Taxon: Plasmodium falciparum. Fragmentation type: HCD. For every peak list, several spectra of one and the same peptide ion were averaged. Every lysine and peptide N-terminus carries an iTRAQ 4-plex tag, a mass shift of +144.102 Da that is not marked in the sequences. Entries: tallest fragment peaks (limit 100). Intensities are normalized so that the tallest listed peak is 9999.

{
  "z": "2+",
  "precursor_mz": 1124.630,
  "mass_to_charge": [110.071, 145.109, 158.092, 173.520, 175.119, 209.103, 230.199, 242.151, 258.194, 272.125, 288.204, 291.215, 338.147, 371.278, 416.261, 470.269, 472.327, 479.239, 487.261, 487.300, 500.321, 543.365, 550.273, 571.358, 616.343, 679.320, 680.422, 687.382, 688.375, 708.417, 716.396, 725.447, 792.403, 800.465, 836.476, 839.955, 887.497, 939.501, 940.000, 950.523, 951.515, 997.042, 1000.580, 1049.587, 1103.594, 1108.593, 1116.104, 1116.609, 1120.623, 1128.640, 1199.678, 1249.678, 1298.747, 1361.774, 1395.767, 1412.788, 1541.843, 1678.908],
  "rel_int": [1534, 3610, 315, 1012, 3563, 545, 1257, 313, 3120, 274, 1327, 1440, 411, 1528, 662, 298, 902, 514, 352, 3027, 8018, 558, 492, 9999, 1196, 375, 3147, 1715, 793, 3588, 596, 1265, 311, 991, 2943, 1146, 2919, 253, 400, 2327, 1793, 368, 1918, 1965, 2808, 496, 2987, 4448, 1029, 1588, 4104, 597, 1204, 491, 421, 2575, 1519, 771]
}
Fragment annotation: y1 +R at 175.119 | y2 +L at 288.204 | y3 +Q at 416.261 | y4 +A at 487.300 | y5 +E at 616.343 | y6 +A at 687.382 | y7 +L at 800.465 | y8 +S at 887.497 | y9 +L at 1000.580 | y10 +Q at 1128.640 | y11 +A at 1199.678 | y12 +V at 1298.747 | y13 +N at 1412.788 | y17++ at 939.501 | b1 +I at 258.194 | b2 +L at 371.278 | b3 +E at 500.321 | b4 +A at 571.358 | b5 +H at 708.417 | b6 +Q at 836.476 | b7 +N at 950.523 | b8 +V at 1049.587 | b9 +A at 1120.623 | b11 +QL at 1361.774 | y1-NH3 at 158.092 | y4-NH3 at 470.269 | y13-NH3 at 1395.767 | b9-NH3 at 1103.594 | b12-NH3++ at 716.396 | a1 at 230.199 | a3 at 472.327 | a4 at 543.365 | a5 at 680.422 | AH internal at 209.103 | QL internal at 242.151 | AEA internal at 272.125 | EAH internal at 338.147 | HQNV internal at 479.239 | immonium H at 110.071 | cleaved tag at 145.109 | y6 isotope at 688.375 | y17++ isotope at 940.000 | b7 isotope at 951.515
Sequence: ILEAHQNVAQLSLAEAQLR, probability 99%
Formula: C95[13C]3H166N29[15N]O30; Theoretical neutral mass: 2247.2457 Da; Bond coverage: 18 of 18; Order not fixed by the main ion series: none